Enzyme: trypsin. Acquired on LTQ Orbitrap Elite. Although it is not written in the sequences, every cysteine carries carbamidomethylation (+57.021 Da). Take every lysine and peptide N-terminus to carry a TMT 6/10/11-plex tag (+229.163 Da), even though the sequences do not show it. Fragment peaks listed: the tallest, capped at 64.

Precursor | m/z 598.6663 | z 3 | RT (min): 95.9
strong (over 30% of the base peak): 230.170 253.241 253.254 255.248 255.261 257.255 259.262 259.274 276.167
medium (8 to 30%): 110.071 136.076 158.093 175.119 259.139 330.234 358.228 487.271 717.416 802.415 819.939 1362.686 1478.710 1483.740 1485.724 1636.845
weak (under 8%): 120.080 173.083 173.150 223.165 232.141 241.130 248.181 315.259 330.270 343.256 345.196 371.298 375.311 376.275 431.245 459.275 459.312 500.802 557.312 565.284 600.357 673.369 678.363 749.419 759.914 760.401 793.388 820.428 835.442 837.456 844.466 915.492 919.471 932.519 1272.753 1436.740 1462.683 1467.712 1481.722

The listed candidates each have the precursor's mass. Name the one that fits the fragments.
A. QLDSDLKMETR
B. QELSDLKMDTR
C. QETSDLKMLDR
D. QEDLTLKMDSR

B - QELSDLKMDTR. The b and y ion matches total 6 for A, 9 for B, 4 for C and 4 for D.

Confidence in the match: 0.99
Assignments: y1-NH3 at 158.093, y1 at 175.119, tag ion at 230.170, y2-NH3 at 259.139, y2 at 276.167, a1 at 330.234, b1 at 358.228, y5-H2O^2 at 431.245, a2 at 459.275, b2 at 487.271, b3 at 600.357, DLKM internal at 717.416, b9^2 at 759.914, b5 at 802.415, b6 at 915.492, b7 at 1272.753